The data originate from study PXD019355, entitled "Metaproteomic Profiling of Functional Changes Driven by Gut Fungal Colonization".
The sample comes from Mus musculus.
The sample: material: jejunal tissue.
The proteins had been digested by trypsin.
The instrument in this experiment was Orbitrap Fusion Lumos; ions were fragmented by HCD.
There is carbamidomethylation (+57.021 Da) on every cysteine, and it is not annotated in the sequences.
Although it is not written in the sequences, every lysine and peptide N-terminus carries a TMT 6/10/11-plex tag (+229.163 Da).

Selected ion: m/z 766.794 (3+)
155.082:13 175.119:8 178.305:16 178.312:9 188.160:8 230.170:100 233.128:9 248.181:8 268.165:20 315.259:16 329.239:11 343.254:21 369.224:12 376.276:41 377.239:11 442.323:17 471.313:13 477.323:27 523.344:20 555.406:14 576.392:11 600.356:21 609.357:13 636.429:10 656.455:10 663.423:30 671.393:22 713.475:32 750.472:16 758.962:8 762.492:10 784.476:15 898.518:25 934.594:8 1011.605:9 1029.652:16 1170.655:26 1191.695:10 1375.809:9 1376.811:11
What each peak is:
230.17: whole tag
268.17: internal PGL
329.24: b1
376.28: y1
442.32: b2
477.32: y2
555.41: b3
576.39: y3
656.46: b4
663.42: y4
713.48: b5
762.49: y5
1029.65: y8
1170.66: b10
Best match: VLLTGPASSDVPGLVSVTK (99%)
Modifications: only the fixed ones
Molecular formula: C98[13C]8H182N22[15N]2O31
Monoisotopic mass: 2297.3612 Da
Bond coverage: 12 of 18
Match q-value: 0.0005
Protein: Protein FAM234A (Fam234a, Q8C0Z1)
Organism: Mus musculus
Measured neutral mass: 2297.360 Da
Cleavage: one end was not made by the enzyme